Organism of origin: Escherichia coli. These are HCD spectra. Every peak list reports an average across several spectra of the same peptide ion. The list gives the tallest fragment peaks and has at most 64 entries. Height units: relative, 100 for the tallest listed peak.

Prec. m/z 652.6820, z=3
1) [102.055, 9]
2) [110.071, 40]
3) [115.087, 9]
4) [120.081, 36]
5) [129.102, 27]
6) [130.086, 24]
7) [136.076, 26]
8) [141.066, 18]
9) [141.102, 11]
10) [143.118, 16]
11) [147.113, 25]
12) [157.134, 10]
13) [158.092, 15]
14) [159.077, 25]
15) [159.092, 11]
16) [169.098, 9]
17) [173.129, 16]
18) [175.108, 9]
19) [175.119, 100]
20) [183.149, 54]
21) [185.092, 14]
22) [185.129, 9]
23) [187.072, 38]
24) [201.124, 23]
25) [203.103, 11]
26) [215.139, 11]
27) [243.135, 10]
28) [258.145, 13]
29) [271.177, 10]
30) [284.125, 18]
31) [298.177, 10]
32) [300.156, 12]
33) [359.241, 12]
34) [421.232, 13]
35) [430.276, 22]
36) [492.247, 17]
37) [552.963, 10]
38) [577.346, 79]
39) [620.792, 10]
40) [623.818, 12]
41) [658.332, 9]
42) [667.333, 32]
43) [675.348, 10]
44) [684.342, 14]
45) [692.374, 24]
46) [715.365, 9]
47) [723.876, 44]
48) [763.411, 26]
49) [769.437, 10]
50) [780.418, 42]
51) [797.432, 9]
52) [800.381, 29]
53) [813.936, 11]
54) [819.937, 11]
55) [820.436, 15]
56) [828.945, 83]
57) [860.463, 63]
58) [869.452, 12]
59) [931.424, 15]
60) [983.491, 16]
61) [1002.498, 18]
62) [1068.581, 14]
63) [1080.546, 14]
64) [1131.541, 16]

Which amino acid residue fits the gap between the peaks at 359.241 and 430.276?
A difference of 71.035 is observed; it matches alanine (A), residue mass 71.037.

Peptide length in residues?
Peptide length = 18 residues.

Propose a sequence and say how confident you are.
1) ADLPLLSHNLPADFAALR + a sodium ion in place of a proton (+21.982 Da) (site open)	0.99

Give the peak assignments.
175.119 is y1, 828.945 is y15++, 577.346 is y5, 723.876 is y13++, 780.418 is y14++, 110.071 is immonium H, 187.072 is b2, 120.081 is immonium F, 667.333 is y12++, 159.077 is a2, 201.124 is int. LS, 430.276 is y4, 173.129 is int. LS-CO, 820.436 is y15-NH3++, 158.092 is y1-NH3, 623.818 is y11++, 300.156 is b3, 359.241 is y3, 141.102 is int. PA-CO, 819.937 is y15-H2O++, 271.177 is y2-NH3, 157.134 is int. AL-CO, 552.963 is y15+++, 658.332 is y12-H2O++, 185.129 is int. AL, 715.365 is y13-NH3++, 169.098 is int. PA